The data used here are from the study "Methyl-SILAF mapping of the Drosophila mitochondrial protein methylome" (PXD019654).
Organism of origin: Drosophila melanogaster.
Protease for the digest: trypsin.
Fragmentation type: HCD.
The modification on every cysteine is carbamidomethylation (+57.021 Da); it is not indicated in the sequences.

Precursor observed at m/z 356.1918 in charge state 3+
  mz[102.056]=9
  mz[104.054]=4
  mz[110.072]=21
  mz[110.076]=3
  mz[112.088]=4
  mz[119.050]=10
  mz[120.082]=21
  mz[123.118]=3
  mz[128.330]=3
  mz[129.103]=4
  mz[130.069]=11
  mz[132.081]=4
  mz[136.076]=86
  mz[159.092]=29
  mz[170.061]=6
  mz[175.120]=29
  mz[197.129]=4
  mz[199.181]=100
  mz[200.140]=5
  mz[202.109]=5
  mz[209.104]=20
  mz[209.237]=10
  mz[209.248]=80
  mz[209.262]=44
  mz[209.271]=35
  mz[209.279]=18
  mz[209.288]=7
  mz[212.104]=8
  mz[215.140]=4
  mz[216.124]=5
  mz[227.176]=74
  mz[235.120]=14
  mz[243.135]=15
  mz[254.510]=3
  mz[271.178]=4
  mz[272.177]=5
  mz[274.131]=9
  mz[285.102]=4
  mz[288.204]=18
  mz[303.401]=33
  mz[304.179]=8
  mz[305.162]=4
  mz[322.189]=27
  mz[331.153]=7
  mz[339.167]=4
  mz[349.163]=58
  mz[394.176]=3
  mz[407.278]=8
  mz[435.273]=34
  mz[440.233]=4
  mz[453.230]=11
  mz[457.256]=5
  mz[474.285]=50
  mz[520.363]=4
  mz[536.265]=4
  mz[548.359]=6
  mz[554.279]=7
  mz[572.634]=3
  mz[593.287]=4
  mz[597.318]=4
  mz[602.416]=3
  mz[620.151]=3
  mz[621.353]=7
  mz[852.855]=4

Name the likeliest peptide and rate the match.
HPGGPFWIR
Match probability: 99%

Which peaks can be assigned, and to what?
ion	m/z
y1	175.12
y2	288.20
y3	474.29
y4	621.35
b2	235.12
b4	349.16
b6	593.29
y2-NH3	271.18
y3-NH3	457.26
b3-H2O	274.13
b4-H2O	331.15
int(PGG)	212.10
immonium H	110.07
immonium R-NH3	112.09
immonium F	120.08
immonium W	159.09

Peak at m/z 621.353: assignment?
The ion at m/z 621.353 is y4, corresponding to the last 4 residues (FWIR), charge 1+.

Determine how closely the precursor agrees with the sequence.
By calculation the m/z is 356.1909, which means an error of +2.6 ppm.